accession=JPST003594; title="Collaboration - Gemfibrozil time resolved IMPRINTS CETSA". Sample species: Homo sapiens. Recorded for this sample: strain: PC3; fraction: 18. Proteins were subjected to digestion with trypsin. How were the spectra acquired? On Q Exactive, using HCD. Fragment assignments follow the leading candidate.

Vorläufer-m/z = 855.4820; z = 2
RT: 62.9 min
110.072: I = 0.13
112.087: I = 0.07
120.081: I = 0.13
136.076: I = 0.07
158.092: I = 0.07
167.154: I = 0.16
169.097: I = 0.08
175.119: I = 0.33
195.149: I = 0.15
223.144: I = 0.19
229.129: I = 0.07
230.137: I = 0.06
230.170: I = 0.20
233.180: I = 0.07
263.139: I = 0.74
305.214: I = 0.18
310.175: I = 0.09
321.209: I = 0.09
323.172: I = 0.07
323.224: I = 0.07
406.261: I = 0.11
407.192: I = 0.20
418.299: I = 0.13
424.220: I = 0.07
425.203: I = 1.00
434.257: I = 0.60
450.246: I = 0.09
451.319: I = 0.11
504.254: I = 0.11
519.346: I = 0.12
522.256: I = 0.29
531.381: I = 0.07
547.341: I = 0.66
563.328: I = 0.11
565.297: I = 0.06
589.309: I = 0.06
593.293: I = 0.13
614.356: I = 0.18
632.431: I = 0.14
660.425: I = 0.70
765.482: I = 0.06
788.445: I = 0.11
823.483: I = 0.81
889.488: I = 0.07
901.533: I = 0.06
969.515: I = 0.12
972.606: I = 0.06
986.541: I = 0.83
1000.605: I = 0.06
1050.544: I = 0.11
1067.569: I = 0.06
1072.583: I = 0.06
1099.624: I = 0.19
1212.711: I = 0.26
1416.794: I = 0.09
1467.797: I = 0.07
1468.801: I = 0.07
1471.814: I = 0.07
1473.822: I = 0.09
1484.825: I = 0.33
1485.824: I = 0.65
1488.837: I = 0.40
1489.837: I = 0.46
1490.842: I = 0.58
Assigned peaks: 175.12: y1 | 450.25: y4 | 563.33: y5 | 1050.54: y10 | 434.26: b1 | 547.34: b2 | 660.43: b3 | 901.53: b6 | 1000.61: b7 | 158.09: y1-17 | 229.13: y2-17 | 889.49: y9-64 | 986.54: y10-64 | 1099.62: y11-64 | 1212.71: y12-64 | 406.26: a1 | 519.35: a2 | 632.43: a3 | 972.61: a7 | 823.48: precursor-64(2+) | 112.09: R-17 immonium | 120.08: F immonium | 305.21: cleaved tag
Best hit: (+304.21)-ELLPGSVM(+15.99)LGFAR
Match probability: 99%
Modified residues: a TMTpro tag on the N-terminus and oxidation on M8 | Calculated monoisotopic mass: 1708.9507 Da | Mass error: -0.7 ppm | Matched intensity: 43% | Bond coverage: 8 of 12 | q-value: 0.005 | Protein: Interferon-induced 35 kDa protein (IFI35, P80217) | Protein's organism: Homo sapiens | Order taken from the database: P4-S6, G10-A12